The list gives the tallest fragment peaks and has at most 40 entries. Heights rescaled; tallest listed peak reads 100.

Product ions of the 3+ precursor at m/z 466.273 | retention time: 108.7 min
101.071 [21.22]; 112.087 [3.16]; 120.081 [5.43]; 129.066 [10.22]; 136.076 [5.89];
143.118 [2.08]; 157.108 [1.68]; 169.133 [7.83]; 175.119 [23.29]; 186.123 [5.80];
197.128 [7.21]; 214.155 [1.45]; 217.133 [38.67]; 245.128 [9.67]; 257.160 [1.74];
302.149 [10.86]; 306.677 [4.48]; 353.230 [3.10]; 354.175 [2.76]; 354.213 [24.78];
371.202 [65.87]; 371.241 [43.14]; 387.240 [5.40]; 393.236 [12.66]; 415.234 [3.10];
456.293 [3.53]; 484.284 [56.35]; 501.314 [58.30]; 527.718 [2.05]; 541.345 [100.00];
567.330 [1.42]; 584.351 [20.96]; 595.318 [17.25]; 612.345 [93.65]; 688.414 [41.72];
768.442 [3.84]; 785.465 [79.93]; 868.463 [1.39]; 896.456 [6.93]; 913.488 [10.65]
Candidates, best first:
* RVDLQPFGIPVR	secure, 99%
PTMs: none
Theoretical neutral mass: 1395.7987 Da
Matched intensity: 89%
Bonds covered: 8 of 11
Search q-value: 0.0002
From protein: Glucose-methanol-choline oxidoreductase N-terminal domain-containing protein (110679627, A0A6I8U312)
Protein positions: 227-238
Species: Aedes aegypti
Neutral mass: 1395.797 Da
Stretches of unproven order: R1-D3, P10-V11
Peak identities:
101.071 [21.22] = immonium Q; 112.087 [3.16] = immonium R-NH3; 120.081 [5.43] = b2-NH3^2; 129.066 [10.22] = n/a; 136.076 [5.89] = n/a;
143.118 [2.08] = n/a; 157.108 [1.68] = y1-H2O; 169.133 [7.83] = int PV-CO; 175.119 [23.29] = y1; 186.123 [5.80] = y3^2;
197.128 [7.21] = int PV; 214.155 [1.45] = n/a; 217.133 [38.67] = int PF-CO; 245.128 [9.67] = int PF; 257.160 [1.74] = y2-NH3;
302.149 [10.86] = int PFG; 306.677 [4.48] = b5^2; 353.230 [3.10] = y3-H2O; 354.175 [2.76] = b3-NH3; 354.213 [24.78] = y3-NH3;
371.202 [65.87] = b3; 371.241 [43.14] = y3; 387.240 [5.40] = n/a; 393.236 [12.66] = y7^2; 415.234 [3.10] = int PFGI;
456.293 [3.53] = a4; 484.284 [56.35] = b4; 501.314 [58.30] = n/a; 527.718 [2.05] = n/a; 541.345 [100.00] = y5;
567.330 [1.42] = n/a; 584.351 [20.96] = a5; 595.318 [17.25] = b5-NH3; 612.345 [93.65] = b5; 688.414 [41.72] = y6;
768.442 [3.84] = y7-NH3; 785.465 [79.93] = y7; 868.463 [1.39] = n/a; 896.456 [6.93] = b8-NH3; 913.488 [10.65] = b8

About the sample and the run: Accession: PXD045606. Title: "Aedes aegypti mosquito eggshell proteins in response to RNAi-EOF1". Source organism: Aedes aegypti aegypti. The sample: material: eggshell from mature ovarian follicles; extract: 6 M guanidine hydrochloride extraction, gel band; time: 4 days after blood meal. Protein cleavage by trypsin. Acquisition instrument: Q Exactive Plus.